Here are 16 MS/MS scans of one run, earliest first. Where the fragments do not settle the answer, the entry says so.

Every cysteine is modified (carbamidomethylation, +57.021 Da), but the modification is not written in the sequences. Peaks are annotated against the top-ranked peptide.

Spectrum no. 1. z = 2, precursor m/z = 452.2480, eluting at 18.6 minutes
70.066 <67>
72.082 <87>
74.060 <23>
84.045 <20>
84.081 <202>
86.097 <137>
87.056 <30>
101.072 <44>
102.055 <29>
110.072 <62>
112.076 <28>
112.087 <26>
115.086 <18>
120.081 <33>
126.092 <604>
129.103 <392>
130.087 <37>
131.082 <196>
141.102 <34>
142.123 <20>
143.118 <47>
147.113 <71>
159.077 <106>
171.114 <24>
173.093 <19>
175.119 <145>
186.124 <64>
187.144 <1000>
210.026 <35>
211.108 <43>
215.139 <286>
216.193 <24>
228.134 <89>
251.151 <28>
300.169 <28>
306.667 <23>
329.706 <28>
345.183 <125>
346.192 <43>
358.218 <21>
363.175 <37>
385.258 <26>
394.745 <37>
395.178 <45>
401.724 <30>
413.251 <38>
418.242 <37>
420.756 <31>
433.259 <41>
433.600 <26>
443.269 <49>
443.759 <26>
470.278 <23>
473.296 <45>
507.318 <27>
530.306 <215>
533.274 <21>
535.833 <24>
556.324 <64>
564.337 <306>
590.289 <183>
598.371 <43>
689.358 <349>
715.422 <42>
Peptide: no confident match

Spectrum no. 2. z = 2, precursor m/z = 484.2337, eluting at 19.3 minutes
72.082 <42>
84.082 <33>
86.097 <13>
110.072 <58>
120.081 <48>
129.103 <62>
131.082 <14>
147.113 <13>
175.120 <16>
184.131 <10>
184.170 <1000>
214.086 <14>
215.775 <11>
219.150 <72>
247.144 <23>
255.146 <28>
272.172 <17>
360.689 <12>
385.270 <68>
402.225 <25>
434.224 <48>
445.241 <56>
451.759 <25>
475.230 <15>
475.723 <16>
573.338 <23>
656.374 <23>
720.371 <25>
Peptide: not identified

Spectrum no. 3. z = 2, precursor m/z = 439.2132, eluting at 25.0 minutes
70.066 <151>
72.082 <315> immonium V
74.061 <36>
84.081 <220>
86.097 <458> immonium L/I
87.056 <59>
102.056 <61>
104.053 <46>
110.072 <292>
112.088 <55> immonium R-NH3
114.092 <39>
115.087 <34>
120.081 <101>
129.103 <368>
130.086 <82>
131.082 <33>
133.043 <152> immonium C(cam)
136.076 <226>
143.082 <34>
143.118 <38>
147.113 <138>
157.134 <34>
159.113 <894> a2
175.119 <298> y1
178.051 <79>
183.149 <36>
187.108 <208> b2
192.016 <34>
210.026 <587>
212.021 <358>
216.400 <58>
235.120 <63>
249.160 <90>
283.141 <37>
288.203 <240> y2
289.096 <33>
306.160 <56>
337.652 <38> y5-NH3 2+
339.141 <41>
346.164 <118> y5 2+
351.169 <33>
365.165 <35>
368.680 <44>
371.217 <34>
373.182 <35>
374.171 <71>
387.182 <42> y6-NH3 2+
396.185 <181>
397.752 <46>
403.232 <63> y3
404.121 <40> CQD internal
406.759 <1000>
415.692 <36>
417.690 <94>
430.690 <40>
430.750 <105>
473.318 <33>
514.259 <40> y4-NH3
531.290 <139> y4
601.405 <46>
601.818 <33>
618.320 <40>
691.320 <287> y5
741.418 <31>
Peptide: SVCQDLR (80%)

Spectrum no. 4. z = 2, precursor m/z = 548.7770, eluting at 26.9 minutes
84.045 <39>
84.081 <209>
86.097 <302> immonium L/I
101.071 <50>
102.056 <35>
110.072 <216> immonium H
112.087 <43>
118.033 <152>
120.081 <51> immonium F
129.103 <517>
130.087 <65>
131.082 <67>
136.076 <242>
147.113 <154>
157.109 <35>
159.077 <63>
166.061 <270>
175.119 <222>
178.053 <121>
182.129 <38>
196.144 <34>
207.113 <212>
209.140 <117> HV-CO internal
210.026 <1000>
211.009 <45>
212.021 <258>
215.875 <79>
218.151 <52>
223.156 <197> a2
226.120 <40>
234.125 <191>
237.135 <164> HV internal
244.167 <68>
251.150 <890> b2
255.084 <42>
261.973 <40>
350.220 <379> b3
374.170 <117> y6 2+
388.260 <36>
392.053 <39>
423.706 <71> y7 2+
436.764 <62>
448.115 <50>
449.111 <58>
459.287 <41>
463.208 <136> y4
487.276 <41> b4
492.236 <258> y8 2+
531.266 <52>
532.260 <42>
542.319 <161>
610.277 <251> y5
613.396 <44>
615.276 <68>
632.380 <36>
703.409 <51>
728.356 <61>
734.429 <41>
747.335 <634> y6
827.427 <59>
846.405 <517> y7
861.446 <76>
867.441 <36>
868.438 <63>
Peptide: LHVHFGCGR[Methyl] (90%)
Share of listed intensity explained: 44%; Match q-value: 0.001; Source protein: Mannitol 1-phosphate dehydrogenase (MPDH1, D7FMJ8); Species: Ectocarpus siliculosus

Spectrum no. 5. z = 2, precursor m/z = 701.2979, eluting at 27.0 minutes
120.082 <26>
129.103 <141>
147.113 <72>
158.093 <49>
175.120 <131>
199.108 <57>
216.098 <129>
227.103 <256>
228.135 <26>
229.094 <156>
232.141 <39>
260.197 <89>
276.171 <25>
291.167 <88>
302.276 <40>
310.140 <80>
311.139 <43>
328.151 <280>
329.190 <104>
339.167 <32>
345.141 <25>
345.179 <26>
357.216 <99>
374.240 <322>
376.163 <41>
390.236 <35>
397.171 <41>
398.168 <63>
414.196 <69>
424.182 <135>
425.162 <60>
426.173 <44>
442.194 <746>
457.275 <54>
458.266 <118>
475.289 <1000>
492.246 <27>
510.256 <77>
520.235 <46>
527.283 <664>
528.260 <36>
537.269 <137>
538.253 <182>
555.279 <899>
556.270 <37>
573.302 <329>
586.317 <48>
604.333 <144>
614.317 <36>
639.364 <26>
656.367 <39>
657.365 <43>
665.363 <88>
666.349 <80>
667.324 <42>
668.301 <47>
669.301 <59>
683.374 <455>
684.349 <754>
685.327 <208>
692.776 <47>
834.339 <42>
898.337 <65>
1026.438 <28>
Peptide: not identified

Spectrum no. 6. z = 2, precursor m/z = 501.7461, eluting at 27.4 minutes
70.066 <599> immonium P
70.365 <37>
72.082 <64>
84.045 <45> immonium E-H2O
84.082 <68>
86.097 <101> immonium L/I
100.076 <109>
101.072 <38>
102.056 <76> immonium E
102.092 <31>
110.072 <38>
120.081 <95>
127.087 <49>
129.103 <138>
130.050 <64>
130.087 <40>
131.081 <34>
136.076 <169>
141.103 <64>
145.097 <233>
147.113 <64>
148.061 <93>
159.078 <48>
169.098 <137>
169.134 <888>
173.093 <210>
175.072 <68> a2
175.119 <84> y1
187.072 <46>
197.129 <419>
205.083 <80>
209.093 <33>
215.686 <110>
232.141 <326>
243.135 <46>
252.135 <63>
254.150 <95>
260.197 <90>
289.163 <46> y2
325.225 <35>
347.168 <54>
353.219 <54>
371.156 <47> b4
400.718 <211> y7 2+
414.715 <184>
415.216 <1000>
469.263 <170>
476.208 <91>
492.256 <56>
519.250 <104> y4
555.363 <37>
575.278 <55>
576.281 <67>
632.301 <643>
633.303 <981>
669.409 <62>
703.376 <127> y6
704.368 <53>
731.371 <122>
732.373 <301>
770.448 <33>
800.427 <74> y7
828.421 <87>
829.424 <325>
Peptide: DSPALTENR (85%)
Share of listed intensity explained: 16%; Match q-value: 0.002; Source protein: Aspartate aminotransferase (AAT, D7FVR8); Species: Ectocarpus siliculosus
Likely co-fragmented peptide: ATPVGVEDGR, 2+, precursor 500.76. Ions: b2 173.093, y2 232.141, y3 347.168, y4 476.208, y5 575.278, y6 632.301, y7 731.371, y8 828.421

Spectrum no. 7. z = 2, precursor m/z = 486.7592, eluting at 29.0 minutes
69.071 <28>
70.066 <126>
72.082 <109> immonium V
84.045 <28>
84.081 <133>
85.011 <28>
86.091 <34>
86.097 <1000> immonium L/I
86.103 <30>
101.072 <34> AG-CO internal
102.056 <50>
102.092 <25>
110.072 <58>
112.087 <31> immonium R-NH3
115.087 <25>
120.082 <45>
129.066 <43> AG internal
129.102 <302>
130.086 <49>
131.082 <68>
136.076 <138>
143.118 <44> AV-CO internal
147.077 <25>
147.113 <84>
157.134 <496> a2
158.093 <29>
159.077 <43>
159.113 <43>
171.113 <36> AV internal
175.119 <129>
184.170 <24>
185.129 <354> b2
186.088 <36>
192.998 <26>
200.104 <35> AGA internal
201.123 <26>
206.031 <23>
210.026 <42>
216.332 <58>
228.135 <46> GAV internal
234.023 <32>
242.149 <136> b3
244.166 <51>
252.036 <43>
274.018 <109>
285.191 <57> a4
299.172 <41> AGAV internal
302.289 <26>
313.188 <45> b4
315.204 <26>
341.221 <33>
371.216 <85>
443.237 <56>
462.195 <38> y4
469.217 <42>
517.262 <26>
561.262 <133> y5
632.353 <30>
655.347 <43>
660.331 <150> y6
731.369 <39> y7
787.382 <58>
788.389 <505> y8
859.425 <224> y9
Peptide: IAGAVVRGDD (95%)
Share of listed intensity explained: 60%; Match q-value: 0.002; Source protein: 40S ribosomal protein S19 (Esi_0187_0055, D7FP92); Species: Ectocarpus siliculosus

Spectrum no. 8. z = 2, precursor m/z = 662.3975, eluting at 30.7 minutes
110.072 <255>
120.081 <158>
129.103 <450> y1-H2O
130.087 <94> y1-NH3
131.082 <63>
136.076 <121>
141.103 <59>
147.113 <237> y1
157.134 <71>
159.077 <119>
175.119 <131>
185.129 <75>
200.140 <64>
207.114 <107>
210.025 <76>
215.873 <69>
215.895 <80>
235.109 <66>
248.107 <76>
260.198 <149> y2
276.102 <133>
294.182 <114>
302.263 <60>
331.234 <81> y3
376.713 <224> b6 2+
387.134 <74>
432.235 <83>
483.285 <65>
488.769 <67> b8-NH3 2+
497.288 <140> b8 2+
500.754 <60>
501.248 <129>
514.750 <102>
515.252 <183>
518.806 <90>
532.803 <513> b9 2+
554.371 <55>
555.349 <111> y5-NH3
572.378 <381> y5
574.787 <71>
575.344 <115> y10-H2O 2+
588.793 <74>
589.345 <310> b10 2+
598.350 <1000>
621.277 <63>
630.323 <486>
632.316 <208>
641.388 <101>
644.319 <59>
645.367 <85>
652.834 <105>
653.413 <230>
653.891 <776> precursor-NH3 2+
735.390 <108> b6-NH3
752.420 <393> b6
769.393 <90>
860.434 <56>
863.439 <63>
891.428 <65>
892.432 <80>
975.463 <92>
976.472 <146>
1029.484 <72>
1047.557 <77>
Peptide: RRLNPDQLAIK (70%)

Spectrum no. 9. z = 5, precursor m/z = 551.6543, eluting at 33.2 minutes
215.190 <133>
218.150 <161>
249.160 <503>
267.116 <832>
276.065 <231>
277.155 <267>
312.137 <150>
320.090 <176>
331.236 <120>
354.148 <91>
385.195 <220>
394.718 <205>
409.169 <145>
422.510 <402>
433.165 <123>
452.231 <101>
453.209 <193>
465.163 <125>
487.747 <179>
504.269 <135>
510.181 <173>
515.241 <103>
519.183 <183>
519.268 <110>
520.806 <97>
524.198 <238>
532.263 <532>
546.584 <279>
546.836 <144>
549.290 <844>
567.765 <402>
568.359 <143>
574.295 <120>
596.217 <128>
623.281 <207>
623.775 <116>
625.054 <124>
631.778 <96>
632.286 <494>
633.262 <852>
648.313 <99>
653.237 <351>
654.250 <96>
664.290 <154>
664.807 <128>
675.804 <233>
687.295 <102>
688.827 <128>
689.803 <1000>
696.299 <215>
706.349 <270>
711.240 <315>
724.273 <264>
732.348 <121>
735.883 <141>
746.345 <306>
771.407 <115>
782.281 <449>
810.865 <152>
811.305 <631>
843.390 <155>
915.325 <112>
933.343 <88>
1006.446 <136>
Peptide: no peptide assigned

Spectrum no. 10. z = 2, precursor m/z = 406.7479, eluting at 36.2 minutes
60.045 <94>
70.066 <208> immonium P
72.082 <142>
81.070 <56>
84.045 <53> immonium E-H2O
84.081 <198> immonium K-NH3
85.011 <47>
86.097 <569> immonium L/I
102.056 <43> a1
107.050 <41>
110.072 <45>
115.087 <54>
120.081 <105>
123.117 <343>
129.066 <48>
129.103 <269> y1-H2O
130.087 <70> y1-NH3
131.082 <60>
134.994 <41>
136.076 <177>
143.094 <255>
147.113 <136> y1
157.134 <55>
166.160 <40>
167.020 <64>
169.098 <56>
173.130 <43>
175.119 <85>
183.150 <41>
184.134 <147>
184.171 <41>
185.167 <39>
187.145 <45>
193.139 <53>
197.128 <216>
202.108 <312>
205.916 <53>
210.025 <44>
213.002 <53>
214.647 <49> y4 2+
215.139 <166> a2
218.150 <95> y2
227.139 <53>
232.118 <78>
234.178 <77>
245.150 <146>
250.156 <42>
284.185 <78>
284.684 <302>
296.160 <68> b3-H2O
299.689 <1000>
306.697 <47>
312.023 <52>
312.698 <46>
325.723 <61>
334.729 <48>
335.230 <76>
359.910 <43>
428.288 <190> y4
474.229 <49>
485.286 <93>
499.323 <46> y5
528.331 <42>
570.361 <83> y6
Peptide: EIAAPLAK (85%)
Share of listed intensity explained: 30%; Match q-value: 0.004

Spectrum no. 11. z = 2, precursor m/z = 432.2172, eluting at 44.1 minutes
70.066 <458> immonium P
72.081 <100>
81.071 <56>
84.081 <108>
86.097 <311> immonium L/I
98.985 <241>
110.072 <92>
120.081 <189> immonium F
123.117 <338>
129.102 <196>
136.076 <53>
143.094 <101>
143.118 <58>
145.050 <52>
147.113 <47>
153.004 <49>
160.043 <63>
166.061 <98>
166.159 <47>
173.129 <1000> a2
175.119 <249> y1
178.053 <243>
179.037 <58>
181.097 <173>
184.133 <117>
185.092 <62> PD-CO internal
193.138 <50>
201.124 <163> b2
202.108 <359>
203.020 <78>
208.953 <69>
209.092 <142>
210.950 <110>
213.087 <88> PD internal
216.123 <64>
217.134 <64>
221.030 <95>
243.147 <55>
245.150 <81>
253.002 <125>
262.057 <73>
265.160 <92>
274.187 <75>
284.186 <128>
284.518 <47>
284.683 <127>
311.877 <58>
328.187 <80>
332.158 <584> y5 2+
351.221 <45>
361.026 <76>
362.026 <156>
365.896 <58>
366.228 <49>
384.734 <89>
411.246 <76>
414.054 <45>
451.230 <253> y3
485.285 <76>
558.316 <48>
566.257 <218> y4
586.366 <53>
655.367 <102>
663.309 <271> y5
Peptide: SLPDFER (55%)

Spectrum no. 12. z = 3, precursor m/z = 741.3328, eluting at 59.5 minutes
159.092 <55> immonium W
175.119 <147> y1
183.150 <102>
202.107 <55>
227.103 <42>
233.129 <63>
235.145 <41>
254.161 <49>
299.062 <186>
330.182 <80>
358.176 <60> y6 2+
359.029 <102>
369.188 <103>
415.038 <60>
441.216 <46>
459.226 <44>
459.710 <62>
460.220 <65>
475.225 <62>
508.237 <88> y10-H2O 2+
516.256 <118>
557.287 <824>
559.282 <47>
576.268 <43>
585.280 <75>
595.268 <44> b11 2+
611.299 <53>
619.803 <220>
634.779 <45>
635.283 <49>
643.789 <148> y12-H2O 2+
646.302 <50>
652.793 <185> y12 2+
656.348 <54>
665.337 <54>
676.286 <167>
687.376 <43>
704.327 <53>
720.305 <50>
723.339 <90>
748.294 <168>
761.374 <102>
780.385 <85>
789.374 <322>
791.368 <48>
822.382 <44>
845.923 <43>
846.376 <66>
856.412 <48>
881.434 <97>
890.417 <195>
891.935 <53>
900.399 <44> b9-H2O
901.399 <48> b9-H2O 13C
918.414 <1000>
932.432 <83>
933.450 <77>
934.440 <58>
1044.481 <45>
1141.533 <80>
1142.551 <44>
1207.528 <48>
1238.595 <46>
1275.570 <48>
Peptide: SWSQTAAADRDSSSGNTSTHR (50%)

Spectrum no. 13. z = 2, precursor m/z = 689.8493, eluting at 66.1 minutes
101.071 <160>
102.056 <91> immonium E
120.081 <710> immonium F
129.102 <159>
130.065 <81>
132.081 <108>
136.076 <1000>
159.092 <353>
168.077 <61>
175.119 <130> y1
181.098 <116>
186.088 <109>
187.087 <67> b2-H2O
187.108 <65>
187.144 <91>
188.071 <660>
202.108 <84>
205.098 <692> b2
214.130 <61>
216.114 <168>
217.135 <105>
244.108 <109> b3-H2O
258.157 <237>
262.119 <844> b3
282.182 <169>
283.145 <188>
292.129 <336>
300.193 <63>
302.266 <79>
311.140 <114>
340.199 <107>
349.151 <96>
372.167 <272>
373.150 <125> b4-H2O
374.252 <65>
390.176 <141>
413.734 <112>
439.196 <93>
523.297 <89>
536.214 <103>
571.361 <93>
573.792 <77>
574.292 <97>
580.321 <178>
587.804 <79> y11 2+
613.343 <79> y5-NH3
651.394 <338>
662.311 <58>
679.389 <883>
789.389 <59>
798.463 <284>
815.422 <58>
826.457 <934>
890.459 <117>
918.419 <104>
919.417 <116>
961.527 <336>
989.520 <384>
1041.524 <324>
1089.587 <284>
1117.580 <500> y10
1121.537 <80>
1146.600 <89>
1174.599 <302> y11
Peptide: GFGEGAVMVARER (40%)

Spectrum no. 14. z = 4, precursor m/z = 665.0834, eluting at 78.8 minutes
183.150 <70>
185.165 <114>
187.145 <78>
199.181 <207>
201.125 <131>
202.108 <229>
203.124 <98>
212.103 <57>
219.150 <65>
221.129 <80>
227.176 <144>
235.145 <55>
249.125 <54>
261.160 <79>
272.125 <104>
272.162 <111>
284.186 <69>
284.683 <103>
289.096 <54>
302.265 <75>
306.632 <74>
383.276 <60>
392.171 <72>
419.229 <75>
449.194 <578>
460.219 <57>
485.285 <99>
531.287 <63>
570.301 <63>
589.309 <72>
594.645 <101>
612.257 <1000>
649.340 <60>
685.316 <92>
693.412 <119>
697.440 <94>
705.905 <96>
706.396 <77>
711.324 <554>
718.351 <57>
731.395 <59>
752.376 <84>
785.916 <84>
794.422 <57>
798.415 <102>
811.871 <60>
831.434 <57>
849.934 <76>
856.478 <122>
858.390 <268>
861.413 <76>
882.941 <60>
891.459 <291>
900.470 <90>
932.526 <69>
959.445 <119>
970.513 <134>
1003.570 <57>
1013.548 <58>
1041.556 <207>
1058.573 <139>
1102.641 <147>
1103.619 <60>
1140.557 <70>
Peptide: unknown

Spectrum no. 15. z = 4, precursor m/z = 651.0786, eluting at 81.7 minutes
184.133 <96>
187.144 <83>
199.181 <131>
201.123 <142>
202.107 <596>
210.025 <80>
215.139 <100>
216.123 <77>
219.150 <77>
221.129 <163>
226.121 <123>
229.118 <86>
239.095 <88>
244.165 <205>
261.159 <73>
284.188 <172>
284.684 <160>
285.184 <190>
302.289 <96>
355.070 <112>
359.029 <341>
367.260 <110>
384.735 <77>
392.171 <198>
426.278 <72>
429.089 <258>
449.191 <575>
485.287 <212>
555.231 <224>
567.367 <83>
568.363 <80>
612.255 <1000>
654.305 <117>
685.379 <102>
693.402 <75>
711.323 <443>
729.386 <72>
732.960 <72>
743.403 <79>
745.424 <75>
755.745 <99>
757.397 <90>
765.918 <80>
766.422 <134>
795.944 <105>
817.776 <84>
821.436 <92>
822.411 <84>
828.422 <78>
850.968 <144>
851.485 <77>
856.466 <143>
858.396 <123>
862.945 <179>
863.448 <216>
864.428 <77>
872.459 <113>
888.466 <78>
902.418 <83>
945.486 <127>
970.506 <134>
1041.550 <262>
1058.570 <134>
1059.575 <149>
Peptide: unassigned

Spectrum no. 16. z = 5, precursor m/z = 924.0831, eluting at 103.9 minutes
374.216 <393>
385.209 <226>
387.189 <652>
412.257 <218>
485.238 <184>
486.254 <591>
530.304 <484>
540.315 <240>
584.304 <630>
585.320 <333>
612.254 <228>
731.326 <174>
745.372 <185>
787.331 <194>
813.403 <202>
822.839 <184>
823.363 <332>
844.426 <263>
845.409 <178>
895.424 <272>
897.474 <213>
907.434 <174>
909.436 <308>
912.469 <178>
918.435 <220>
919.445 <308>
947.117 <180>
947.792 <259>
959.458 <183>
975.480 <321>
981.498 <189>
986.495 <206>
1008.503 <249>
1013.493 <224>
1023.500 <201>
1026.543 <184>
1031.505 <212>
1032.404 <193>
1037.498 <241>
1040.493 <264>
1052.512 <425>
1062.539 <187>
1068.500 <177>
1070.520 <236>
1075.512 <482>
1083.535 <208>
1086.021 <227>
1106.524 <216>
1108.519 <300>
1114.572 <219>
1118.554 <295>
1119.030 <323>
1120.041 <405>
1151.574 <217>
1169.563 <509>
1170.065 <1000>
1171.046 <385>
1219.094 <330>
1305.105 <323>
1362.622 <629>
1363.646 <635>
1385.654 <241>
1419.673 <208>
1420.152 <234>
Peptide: none found

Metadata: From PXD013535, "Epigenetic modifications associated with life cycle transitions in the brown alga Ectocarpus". The sample was taken from Ectocarpus siliculosus. Digestion: trypsin. MS2 spectra: HCD, acquired on Q Exactive HF-X.